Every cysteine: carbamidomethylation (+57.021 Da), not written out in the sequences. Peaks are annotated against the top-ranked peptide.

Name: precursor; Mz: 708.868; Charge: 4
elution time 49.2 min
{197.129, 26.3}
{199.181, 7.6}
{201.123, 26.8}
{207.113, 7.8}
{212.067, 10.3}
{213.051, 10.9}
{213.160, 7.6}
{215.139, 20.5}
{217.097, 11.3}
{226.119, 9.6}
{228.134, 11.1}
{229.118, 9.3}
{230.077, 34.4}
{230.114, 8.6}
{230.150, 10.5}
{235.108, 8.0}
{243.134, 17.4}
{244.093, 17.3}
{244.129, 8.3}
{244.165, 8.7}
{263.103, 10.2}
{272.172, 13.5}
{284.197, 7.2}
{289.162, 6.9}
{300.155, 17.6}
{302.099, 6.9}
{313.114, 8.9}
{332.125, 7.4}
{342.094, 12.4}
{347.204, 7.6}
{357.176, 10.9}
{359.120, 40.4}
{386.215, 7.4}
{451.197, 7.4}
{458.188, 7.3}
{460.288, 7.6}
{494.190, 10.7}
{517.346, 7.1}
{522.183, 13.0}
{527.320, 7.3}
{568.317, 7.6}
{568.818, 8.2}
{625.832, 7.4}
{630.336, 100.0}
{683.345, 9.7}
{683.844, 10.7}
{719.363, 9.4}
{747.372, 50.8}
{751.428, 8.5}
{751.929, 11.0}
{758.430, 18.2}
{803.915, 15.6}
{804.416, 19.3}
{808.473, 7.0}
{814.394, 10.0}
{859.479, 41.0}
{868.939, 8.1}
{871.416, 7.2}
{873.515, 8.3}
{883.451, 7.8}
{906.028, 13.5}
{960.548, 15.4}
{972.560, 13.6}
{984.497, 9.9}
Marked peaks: 272.172 (y2) | 386.215 (y3) | 630.336 (y5) | 758.430 (y6) | 859.479 (y7) | 972.560 (y8) | 568.317 (y9++) | 625.832 (y10++) | 683.345 (y11++) | 747.372 (y13++) | 803.915 (y14++) | 230.077 (b2) | 359.120 (b3) | 458.188 (b4) | 814.394 (b7) | 984.497 (b9) | 212.067 (b2-H2O) | 213.051 (b2-NH3) | 342.094 (b3-NH3) | 197.129 (internal IT-H2O) | 201.123 (internal EV-CO) | 215.139 (internal IT) | 229.118 (internal EV) | 230.150 (internal TK) | 243.134 (internal LE) | 244.093 (internal NE) | 244.129 (internal DK) | 284.197 (internal ILG) | 300.155 (internal GLE) | 302.099 (internal ADD) | 357.176 (internal IGAD) | 568.818 (y9++ iso1) | 683.844 (y11++ iso1) | 804.416 (y14++ iso1)
Peptide call: DNEVDKILGLEIGADDYITKPFNPR
Probability correct: 0.99
Modified residues: none
Molecular formula: C126H198N32O42
Matched intensity: 70%
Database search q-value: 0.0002
Taxon: Vibrio anguillarum
Precursor neutral mass: 2831.443 Da
Stretches of unproven order: D1-N2, D5-I7, L8-G9, L10-E11, G13-A14, P21-F22, P24-R25

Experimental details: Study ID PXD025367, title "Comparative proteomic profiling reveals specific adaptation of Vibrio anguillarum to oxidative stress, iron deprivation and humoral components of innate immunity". Derived from Vibrio anguillarum. Cultures in LB with 2% salt (LBs20) at 25°C harvested at several OD600 values or grown in M9va with salmon serum; pellet and secretome separated, bead homogenization, TCA precipitation, trypsin digestion, nanoLC-MS/MS on Ultimate 3000 with Q Exactive. Peptides were produced with trypsin as the protease. Acquisition details: instrument Q Exactive, fragmentation HCD.